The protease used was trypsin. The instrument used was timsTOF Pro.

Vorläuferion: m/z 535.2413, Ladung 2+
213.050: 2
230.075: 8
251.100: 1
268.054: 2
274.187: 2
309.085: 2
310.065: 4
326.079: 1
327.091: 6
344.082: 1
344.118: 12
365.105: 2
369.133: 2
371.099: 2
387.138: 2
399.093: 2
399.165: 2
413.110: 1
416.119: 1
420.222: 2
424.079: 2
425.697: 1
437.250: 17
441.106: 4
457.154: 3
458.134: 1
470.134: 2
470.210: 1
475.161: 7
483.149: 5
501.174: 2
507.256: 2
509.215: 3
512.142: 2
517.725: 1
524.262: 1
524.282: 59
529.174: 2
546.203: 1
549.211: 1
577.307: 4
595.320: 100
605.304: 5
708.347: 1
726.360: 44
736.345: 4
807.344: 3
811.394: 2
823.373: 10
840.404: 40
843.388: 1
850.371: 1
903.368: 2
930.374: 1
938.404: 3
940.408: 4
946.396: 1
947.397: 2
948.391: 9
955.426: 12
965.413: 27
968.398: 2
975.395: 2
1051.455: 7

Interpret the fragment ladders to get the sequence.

The precursor is at m/z 535.2413, its charge is 2+, and its neutral mass is 1068.468 Da.

Series: y; read from: C-terminus; start: water plus a proton (19.018):
y2 274.187: +255.169 = possibly R + V (order not shown)
y3 437.250: +163.063 = Y
y4 524.282: +87.032 = S
y5 595.320: +71.038 = A
y6 726.360: +131.040 = M
y7 840.404: +114.044 = N
y8 955.426: +115.022 = D
MH+ minus the last y ion: 114.05 = N

b series, N-terminal end first, starting from the mass of a proton (1.007):
b2 230.075: +229.068 = possibly D + N (order not shown)
b3 344.118: +114.043 = N
b4 475.161: +131.043 = M
b5 546.203: +71.042 = A

Together the steps give NDNMASY<gap 255.169>, with each open stretch written as its mass.

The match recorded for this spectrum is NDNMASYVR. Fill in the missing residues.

255.169 Da is VR, whose residues add up to 255.170.
Whole peptide: calculated 1068.466 Da, measured 1068.468.

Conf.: 99%
Assigned peaks: 213.050 (b2-NH3); 230.075 (b2); 251.100 (int(SY)); 274.187 (y2); 327.091 (b3-NH3); 344.118 (b3); 420.222 (y3-NH3); 437.250 (y3); 457.154 (b4-H2O); 458.134 (b4-NH3); 475.161 (b4); 507.256 (y4-NH3); 524.282 (y4); 529.174 (b5-NH3); 546.203 (b5); 577.307 (y5-H2O); 595.320 (y5); 708.347 (y6-H2O); 726.360 (y6); 823.373 (y7-NH3); 840.404 (y7); 938.404 (y8-NH3); 955.426 (y8)